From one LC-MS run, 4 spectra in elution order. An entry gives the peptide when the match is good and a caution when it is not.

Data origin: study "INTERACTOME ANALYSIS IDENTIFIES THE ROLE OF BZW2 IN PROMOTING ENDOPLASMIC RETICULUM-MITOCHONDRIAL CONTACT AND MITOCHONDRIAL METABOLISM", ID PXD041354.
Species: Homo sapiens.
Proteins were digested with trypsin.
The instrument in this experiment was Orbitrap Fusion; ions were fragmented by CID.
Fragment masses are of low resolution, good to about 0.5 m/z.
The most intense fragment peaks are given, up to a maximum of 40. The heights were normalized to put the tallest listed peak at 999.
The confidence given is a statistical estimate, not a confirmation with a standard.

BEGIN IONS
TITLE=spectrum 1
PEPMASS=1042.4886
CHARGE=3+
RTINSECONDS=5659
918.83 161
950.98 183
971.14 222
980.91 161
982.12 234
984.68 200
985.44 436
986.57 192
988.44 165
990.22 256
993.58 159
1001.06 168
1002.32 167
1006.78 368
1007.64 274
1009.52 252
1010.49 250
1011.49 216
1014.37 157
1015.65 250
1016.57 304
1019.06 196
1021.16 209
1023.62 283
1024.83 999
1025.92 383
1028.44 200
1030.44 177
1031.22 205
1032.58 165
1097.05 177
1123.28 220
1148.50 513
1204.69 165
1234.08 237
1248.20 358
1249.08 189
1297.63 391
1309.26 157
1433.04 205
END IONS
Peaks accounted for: 1009.52 y8+ | 1032.58 y17++ | 1148.50 y20++ | 1204.69 y21++ | 1248.20 y22++ | 1023.62 b18++ or y17-H2O++
Peptide call: FEQLISIGSSYNYGNEDQAEFLC[Carbamidomethyl]VVSR (0.60)

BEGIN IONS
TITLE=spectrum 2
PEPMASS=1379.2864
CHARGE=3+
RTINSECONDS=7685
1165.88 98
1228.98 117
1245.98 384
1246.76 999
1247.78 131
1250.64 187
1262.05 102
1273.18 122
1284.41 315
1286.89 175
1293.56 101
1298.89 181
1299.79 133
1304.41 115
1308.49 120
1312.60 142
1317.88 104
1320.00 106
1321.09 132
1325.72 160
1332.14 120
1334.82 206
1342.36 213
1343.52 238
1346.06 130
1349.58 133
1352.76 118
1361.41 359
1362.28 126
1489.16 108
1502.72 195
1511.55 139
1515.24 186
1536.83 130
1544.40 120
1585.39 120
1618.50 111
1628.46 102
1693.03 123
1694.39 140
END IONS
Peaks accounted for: no assignments
Peptide call: unidentified

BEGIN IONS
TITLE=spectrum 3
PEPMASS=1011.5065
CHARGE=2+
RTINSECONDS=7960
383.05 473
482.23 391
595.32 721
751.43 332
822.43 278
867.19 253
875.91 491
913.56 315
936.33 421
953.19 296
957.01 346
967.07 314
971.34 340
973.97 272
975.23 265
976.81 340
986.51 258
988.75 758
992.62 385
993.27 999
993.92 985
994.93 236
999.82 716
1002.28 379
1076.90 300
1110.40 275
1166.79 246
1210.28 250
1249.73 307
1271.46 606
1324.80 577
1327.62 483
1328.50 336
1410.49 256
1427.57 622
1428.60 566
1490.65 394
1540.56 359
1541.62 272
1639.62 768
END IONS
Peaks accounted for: 1410.49 b11+ | 875.91 b14++ | 1002.28 precursor-H2O++
Peptide call: DHSFFRWLHPSPDKPR (0.45); or NVIFEIGPTEEVGDFEVK (0.05)

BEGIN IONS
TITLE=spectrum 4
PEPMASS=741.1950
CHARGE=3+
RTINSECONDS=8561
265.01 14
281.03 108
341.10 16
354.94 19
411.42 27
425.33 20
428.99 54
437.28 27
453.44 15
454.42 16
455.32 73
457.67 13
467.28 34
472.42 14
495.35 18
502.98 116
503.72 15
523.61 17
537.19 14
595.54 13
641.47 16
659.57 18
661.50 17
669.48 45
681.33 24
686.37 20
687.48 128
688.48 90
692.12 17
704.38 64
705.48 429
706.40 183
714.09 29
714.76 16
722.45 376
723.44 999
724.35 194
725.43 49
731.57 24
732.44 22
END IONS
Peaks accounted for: no assignments
Peptide call: unidentified